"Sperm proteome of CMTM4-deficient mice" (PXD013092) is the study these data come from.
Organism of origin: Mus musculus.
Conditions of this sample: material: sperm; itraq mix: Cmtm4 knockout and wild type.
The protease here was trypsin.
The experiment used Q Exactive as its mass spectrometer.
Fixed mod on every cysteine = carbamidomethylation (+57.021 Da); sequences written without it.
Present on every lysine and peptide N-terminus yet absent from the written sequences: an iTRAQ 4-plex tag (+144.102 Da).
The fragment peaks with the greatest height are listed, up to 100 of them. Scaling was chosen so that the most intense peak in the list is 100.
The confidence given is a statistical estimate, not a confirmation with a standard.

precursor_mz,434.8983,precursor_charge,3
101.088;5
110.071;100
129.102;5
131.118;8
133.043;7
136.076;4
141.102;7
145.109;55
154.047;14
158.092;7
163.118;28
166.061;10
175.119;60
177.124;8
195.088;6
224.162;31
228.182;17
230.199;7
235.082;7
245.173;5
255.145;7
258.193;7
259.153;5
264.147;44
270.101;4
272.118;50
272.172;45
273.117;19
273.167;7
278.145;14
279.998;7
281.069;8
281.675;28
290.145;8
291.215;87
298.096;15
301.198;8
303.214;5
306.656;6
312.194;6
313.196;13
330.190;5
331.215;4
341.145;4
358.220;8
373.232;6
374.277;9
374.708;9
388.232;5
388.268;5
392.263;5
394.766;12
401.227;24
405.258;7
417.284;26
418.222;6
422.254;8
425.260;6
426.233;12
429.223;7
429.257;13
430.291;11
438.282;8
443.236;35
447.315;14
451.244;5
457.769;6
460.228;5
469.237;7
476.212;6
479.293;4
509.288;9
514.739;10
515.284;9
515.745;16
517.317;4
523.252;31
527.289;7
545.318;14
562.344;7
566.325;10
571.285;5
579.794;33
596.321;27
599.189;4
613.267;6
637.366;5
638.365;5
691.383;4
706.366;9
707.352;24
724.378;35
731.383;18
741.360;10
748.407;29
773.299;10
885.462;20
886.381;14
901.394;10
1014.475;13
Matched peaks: y1 (291.22), y2 (447.32), y2^2 (224.16), y3 (562.34), y3^2 (281.68), y4 (691.38), y5 (748.41), y5^2 (374.71), y6 (885.46), y6^2 (443.24), y7^2 (523.25), b1 (258.19), b2 (418.22), b3^2 (278.15), b4^2 (306.66), y2-17 (430.29), y3-17 (545.32), y5-17 (731.38), y7-17^2 (514.74), a1 (230.20), a3 (527.29), precursor-17^3 (429.22), imm(H) (110.07), imm(C(cam)) (133.04), tag ion (145.11)
Call: LCHGEDRK (almost certain, 99%)
Chemical formula: C48[13C]6H91N17[15N]2O16S | Calculated mass: 1301.6754 Da | Intensity explained: 38% | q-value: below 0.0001 | Species: Mus musculus | Measured neutral mass: 1301.673 Da